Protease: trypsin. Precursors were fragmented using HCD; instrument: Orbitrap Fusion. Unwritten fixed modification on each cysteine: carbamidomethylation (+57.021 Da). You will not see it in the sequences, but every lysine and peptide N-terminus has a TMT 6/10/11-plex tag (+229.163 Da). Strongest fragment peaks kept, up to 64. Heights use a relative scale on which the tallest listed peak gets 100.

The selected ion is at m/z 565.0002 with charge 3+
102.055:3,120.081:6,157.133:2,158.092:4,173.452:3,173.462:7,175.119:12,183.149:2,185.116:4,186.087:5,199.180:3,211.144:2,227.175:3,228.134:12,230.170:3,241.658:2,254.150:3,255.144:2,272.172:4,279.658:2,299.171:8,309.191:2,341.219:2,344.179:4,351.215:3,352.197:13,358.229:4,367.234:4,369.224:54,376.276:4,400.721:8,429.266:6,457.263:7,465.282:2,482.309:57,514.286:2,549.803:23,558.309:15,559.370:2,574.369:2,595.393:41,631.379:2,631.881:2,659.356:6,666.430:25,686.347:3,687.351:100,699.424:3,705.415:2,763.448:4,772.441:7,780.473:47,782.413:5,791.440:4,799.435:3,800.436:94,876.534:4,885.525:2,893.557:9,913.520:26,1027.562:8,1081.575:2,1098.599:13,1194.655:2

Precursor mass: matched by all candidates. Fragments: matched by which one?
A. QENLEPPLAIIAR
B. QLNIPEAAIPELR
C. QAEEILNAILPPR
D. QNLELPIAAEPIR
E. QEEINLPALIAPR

QAEEILNAILPPR, choice C. Match counts for b and y ions: 2 for A, 2 for B, 18 for C, 2 for D and 3 for E.

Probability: 0.99
Peak assignments: 102.055 [Imm-E] | 158.092 [y(1)-NH3] | 175.119 [y(1)] | 183.149 [int(LP-CO)] | 185.116 [y(3)(2+)] | 186.087 [int(NA)] | 199.180 [int(IL-CO)] | 211.144 [int(LP)] | 227.175 [int(IL)] | 228.134 [int(LN)] | 230.170 [whole tag] | 241.658 [y(4)(2+)] | 255.144 [y(2)-NH3] | 272.172 [y(2)] | 299.171 [int(LNA)] | 341.219 [int(ILN)] | 351.215 [y(3)-H2O] | 352.197 [y(3)-NH3] | 358.229 [b(1)] | 369.224 [y(3)] | 429.266 [b(2)] | 465.282 [y(4)-NH3] | 482.309 [y(4)] | 558.309 [b(3)] | 595.393 [y(5)] | 659.356 [a(4)] | 666.430 [y(6)] | 687.351 [b(4)] | 763.448 [y(7)-NH3] | 772.441 [a(5)] | 780.473 [y(7)] | 800.436 [b(5)] | 876.534 [y(8)-NH3] | 885.525 [a(6)] | 893.557 [y(8)] | 913.520 [b(6)] | 1027.562 [b(7)] | 1081.575 [b(8)-NH3] | 1098.599 [b(8)] | 1194.655 [b(9)-NH3]